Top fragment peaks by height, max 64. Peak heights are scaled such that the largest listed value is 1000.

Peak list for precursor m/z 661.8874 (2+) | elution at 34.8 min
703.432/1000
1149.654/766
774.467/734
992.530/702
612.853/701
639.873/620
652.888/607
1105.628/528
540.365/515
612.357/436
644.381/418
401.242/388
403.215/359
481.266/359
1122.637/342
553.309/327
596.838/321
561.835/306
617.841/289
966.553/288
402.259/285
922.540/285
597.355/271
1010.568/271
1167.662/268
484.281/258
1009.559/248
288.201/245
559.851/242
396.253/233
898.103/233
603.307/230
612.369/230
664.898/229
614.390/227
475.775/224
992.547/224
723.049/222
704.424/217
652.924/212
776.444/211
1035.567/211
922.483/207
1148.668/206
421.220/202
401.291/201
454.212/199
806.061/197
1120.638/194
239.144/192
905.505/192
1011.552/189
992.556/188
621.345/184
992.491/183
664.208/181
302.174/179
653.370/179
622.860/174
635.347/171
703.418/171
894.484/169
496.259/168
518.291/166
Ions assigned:
- 288.201: y2
- 302.174: internal TLS
- 396.253: y6++
- 401.242: b4
- 401.291: y3
- 518.291: b9++
- 540.365: y4-NH3
- 553.309: y9-NH3++
- 561.835: y9++
- 603.307: b6
- 612.357: y10++
- 652.888: parent-H2O++
- 653.370: parent-NH3++
- 703.418: y5-NH3
- 774.467: y6-NH3
- 905.505: y7-NH3
- 922.483: b8
- 922.540: y7
- 992.530: y8-NH3
- 1009.559: y8
- 1010.568: y8 M+1
- 1035.567: b9
- 1105.628: y9-NH3
- 1122.637: y9
- 1148.668: b10
Leading candidate: VTLSMAYRLLR
Confidence in the match: 99%
Molecular formula: C59H103N17O15S
Mass error: +4.7 ppm
Explained intensity: 42%
Bond coverage: 9 of 10
Observed mass: 1321.760 Da

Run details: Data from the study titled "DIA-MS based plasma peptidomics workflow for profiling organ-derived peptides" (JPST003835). The specimen is from Mus musculus. Recorded for this sample: material: liver; extract: endogenous peptide extract. These are peptides measured without any protease digest. Note that the instrument was timsTOF HT.